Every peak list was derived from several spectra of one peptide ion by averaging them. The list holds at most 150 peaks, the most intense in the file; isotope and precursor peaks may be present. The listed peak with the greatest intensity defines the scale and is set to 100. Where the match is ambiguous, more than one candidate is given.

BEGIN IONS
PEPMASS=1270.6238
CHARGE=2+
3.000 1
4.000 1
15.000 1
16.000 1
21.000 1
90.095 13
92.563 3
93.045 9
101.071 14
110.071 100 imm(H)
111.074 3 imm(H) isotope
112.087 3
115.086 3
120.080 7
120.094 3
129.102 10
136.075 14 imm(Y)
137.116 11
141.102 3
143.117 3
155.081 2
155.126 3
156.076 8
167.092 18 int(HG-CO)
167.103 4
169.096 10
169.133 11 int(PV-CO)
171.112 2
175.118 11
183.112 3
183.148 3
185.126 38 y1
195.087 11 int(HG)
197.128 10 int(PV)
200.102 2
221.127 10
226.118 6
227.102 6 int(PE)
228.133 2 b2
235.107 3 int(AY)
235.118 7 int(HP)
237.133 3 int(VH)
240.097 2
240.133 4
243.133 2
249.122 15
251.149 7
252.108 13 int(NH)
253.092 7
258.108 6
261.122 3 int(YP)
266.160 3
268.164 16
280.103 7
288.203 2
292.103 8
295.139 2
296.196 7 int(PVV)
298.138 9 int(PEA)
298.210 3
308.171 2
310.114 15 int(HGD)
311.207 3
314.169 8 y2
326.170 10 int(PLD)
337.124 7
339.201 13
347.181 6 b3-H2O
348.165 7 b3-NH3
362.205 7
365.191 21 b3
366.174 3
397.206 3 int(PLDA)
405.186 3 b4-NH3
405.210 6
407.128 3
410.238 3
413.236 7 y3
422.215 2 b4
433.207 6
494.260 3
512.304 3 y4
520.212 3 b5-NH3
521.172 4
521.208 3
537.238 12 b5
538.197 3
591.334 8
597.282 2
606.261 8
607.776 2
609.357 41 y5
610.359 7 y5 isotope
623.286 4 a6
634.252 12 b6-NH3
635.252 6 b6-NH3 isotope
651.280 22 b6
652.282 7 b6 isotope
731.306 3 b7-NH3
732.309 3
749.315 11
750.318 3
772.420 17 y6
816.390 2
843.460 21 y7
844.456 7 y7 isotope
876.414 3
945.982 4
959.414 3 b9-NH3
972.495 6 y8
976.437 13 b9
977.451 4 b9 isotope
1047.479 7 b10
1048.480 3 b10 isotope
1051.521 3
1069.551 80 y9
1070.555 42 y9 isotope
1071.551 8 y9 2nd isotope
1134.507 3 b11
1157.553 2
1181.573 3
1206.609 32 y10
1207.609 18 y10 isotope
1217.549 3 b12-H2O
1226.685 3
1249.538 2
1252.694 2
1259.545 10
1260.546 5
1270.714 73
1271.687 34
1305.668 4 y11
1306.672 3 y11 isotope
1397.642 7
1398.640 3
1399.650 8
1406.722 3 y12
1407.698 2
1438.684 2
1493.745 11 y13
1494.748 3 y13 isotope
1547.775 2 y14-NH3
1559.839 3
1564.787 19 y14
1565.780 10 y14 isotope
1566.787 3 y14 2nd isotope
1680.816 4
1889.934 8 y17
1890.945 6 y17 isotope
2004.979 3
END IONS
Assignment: INHGDNPLDASTVHPEAYPVVER(+10.01) [99%]
Modified residues: a heavy SILAC label on R23 | Protein match: Protein YhgF (yhgF, P46837) | Residues the ladder does not order: I1-N2, P7-D9

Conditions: Sample: Escherichia coli. The experiment used HCD for fragmentation.